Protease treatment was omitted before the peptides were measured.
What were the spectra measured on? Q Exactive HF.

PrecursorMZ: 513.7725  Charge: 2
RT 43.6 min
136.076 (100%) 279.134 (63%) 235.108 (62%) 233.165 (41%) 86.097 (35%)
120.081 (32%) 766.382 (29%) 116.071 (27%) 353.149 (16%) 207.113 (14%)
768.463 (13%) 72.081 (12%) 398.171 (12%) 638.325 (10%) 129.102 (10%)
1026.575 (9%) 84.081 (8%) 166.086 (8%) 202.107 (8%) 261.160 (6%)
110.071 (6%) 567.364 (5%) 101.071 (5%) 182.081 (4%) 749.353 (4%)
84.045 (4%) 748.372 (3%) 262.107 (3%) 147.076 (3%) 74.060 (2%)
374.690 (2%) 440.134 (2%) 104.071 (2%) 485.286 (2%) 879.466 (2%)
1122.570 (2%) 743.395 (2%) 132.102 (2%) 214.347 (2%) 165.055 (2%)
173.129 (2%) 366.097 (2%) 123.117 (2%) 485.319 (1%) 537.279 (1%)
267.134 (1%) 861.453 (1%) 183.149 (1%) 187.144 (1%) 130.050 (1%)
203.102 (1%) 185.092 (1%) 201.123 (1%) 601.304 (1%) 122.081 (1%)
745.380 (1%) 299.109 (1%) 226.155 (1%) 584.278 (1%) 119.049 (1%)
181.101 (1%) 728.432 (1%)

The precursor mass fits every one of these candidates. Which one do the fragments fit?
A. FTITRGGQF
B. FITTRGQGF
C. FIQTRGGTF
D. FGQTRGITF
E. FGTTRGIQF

Option C: FIQTRGGTF.

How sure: very high
Marked peaks:
233.165  a2+
86.097  immonium L/I
120.081  immonium F
766.382  y7+
638.325  y6+
166.086  y1+
261.160  b2+
101.071  immonium Q
749.353  y7-NH3+
84.045  immonium Q-NH3
748.372  y7-H2O+
74.060  immonium T
374.690  y7-H2O++
879.466  y8+
537.279  y5+
267.134  y2+
861.453  b8+